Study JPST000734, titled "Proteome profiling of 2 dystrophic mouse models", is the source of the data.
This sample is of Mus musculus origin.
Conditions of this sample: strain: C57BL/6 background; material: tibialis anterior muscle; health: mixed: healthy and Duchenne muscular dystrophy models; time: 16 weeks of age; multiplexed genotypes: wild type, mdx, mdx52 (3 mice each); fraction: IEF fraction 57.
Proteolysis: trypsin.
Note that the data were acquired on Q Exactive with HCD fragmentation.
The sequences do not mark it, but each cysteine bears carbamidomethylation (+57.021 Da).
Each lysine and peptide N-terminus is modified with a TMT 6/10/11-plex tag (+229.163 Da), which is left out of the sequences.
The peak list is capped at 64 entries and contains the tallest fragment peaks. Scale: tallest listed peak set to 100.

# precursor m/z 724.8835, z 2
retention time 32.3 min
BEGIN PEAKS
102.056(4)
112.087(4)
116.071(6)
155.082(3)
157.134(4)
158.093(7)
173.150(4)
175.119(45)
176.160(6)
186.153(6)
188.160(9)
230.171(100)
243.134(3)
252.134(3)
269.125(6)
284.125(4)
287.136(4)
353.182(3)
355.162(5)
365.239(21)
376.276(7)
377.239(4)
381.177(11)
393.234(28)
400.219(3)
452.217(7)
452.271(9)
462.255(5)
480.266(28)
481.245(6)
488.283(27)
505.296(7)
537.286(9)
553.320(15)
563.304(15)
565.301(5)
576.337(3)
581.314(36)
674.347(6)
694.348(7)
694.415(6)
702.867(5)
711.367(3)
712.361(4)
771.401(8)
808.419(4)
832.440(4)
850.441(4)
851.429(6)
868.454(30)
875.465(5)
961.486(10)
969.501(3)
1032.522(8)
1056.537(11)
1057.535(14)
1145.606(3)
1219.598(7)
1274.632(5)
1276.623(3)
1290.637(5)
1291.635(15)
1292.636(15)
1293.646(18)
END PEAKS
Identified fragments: 102.06 imm. E | 112.09 imm. R-NH3 | 155.08 internal PG | 158.09 y1-NH3+ | 175.12 y1+ | 230.17 intact tag | 243.13 internal LE | 252.13 internal PPG | 284.13 internal PGE | 287.14 y2-NH3+ | 353.18 internal TPPG | 355.16 internal PGEA | 365.24 a1+ | 381.18 internal PPGE | 393.23 b1+ | 400.22 y3-NH3+ | 452.22 internal PPGEA | 452.27 a2+ | 462.26 b2-H2O+ | 480.27 b2+ | 488.28 y4+ | 553.32 a3+ | 563.30 b3-H2O+ | 565.30 internal PPGEAL | 581.31 b3+ | 674.35 y6+ | 771.40 y7+ | 832.44 b6+ | 850.44 y8-H2O+ | 851.43 y8-NH3+ | 868.45 y8+ | 961.49 b7+ | 969.50 y9+ | 1032.52 b8+ | 1056.54 y10+ | 1057.54 y10+ isotope | 1145.61 b9+
Ranked matches: {"YSTPPGEALER": 0.99}
Molecular formula: C61[13C]4H102N15[15N]O21
Mass error: +1.0 ppm
Explained intensity: 74%
Backbone bonds with an ion: 10 of 10
Precursor neutral mass: 1447.752 Da
Residues whose order the peaks leave open: none